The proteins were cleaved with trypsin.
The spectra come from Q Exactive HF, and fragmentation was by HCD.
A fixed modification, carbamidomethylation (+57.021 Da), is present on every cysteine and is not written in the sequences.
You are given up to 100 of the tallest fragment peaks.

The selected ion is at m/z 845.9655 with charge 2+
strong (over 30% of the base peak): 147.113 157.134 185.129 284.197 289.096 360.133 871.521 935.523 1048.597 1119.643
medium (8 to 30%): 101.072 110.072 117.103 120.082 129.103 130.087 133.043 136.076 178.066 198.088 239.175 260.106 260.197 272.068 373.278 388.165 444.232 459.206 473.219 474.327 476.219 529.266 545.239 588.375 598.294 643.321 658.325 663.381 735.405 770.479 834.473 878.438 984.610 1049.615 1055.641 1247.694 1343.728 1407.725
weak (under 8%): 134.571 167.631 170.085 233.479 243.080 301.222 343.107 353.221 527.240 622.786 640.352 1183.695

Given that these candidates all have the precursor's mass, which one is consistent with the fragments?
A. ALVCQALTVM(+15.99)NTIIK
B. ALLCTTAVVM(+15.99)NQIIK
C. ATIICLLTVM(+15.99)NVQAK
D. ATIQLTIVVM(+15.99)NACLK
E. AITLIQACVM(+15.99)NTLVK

Answer A: ALVCQALTVM(+15.99)NTIIK. Compare the matched b and y ions: 16 for A, 4 for B, 1 for C, 2 for D and 2 for E.

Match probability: 99%
Assigned peaks: 101.072 imm(Q), 129.103 y1-H2O, 130.087 y1-NH3, 133.043 imm(C(cam)), 147.113 y1, 157.134 a2, 185.129 b2, 260.106 internal VC, 260.197 y2, 284.197 b3, 289.096 internal CQ, 360.133 internal CQA, 373.278 y3, 388.165 internal VCQ, 444.232 b4, 473.219 internal CQAL, 474.327 y4, 476.219 internal M(+15.99)NTI, 588.375 y5, 643.321 b6, 735.405 y6, 770.479 y7-CH4SO, 834.473 y7, 871.521 y8-CH4SO, 935.523 y8, 984.610 y9-CH4SO, 1048.597 y9, 1055.641 y10-CH4SO, 1119.643 y10, 1183.695 y11-CH4SO, 1247.694 y11, 1343.728 y12-CH4SO, 1407.725 y12